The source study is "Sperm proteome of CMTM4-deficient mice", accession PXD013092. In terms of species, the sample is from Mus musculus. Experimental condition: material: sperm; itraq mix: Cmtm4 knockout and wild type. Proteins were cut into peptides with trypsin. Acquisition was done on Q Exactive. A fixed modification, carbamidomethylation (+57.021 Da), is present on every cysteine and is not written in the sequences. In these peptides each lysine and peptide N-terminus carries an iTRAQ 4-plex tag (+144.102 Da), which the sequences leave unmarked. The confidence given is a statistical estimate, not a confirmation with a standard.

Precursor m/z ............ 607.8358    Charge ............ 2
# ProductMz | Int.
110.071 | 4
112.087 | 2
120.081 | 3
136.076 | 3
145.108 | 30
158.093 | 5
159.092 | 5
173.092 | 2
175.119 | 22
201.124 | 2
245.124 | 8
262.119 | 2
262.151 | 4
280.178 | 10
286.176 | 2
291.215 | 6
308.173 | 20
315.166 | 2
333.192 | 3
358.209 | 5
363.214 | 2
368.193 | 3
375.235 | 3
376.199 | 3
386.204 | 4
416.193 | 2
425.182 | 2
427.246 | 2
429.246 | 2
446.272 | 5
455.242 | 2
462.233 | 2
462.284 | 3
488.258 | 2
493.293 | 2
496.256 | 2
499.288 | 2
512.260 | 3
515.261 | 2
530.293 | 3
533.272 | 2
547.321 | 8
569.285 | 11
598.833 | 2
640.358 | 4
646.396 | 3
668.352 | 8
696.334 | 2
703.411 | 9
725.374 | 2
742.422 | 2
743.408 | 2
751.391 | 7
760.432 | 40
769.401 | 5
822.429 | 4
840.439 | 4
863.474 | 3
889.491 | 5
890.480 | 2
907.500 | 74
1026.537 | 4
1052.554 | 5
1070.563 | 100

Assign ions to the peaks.
175.119 y1 +R
262.151 y2 +S
375.235 y3 +L
446.272 y4 +A
547.321 y5 +T
703.411 y7 +GV
760.432 y8 +G
907.500 y9 +F
308.173 b1 +Y
455.242 b2 +F
512.260 b3 +G
569.285 b4 +G
668.352 b5 +V
769.401 b6 +T
840.439 b7 +A
158.093 y1-NH3
245.124 y2-NH3
358.209 y3-NH3
429.246 y4-NH3
530.293 y5-NH3
742.422 y8-H2O
743.408 y8-NH3
889.491 y9-H2O
890.480 y9-NH3
751.391 b6-H2O
822.429 b7-H2O
280.178 a1
427.246 a2
640.358 a5
598.833 p-H2O++
173.092 int. TA
201.124 int. VT
262.119 int. FGG
286.176 int. TAL
315.166 int. GGVT
112.087 Imm-R-NH3
120.081 Imm-F
136.076 Imm-Y
145.108 cleaved tag

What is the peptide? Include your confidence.
YFGGVTALSR (very high, 99%)

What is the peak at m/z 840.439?
The signal at m/z 840.439 corresponds to b7, namely the first 7 residues (YFGGVTA), charge 1+.